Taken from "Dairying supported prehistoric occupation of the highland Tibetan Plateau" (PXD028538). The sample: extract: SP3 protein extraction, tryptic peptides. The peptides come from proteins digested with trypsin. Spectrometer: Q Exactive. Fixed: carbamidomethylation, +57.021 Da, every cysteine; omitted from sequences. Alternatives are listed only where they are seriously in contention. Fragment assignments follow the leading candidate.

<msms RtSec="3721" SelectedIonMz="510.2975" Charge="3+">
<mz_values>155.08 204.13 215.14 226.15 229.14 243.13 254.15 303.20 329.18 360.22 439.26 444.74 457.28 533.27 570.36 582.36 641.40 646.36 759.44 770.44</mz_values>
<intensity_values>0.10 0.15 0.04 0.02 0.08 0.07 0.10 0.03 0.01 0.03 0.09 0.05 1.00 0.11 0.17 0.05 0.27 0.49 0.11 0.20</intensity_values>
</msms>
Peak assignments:
m/z 204.13: y2
m/z 303.20: y3
m/z 360.22: y4
m/z 457.28: y5
m/z 229.14: y5++
m/z 570.36: y6
m/z 641.40: y7
m/z 770.44: y8
m/z 533.27: b5
m/z 646.36: b6
m/z 759.44: b7
m/z 444.74: b8++
m/z 582.36: b6-CH4SO
m/z 155.08: internal-PG
m/z 215.14: internal-LE-CO
m/z 243.13: internal-LE
m/z 254.15: internal-PGV
Ranking:
#1 M[Oxidation]KVSALLEALPGVGK - 0.99
PTMs: oxidation on M1; Formula: C68H121N17O20S; Bonds covered: 9 of 14; Order not fixed by the main ion series: M1-A5, G14-K15